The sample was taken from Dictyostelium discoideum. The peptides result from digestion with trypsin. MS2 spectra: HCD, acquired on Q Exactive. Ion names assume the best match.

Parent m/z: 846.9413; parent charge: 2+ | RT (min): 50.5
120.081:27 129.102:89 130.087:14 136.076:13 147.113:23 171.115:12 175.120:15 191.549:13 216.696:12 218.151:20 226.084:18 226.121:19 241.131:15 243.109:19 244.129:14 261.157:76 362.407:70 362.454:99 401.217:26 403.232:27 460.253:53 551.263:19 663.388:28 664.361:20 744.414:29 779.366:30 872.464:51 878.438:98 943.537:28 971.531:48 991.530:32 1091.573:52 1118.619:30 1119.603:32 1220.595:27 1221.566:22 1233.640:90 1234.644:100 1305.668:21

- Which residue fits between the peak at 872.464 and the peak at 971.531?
  The distance between the peaks is 99.067, which fits the residue mass of valine (V), 99.068.

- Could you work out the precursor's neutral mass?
  1691.868 Da. Working: subtract the proton mass 1.00728 from the m/z, then multiply by 2.

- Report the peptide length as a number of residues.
  The peptide is 14 residues long.

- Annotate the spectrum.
  y1 at 147.11 | y2 at 261.16 | y4 at 460.25 | b3 at 401.22 | b6 at 744.41 | b7 at 872.46 | b8 at 971.53 | b9 at 1118.62 | b10 at 1233.64 | y1-H2O at 129.10 | y1-NH3 at 130.09 | y2-NH3 at 244.13 | a8 at 943.54 | Imm-F at 120.08 | b10 13C at 1234.64

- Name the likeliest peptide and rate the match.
  (ac)-TTRPFVQVFDAQNK, 0.99

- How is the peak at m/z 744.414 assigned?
  m/z 744.414 is assigned as b6, that is, the first 6 residues (TTRPFV), charge 1+.

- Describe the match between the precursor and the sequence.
  Theory gives m/z 846.9388; the error is then +2.9 ppm.